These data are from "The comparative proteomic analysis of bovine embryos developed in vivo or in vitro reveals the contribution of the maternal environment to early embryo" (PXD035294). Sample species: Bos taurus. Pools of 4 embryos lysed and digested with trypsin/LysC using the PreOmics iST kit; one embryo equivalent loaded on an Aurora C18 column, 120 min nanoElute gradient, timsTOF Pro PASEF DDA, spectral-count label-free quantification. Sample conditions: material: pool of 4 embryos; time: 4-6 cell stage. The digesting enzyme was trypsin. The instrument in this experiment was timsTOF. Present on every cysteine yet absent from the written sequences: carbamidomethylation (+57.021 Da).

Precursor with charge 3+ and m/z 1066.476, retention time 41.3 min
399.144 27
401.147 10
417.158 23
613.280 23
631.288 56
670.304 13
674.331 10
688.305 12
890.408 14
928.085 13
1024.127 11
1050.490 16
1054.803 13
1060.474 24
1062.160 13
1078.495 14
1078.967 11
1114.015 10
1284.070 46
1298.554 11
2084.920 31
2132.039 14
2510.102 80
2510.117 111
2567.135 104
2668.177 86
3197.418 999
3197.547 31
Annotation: y10+ 1050.490, y21+ 2084.920, y26+ 2510.117, y27+ 2567.135, y27++ 1284.070, y28+ 2668.177, b4+ 417.158, b6+ 631.288, b7+ 688.305, b4-H2O+ 399.144, b6-H2O+ 613.280, b7-H2O+ 670.304, prec-H2O+++ 1060.474, prec+ 3197.418
Possible peptides:
1. EDTALTGPGEAAGATHPGAQGEETCGQAASSLR	0.90
Modified residues: only the fixed ones | Theoretical neutral mass: 3196.4327 Da | Cleavages seen: 6 of 32 | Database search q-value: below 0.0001 | From protein: TACC3 protein (TACC3, A6QL93) | Residues: 267-299 | Precursor neutral mass: 3196.406 Da | Residues whose order the peaks leave open: E1-A4, P8-A12, G13-E23, T24-R33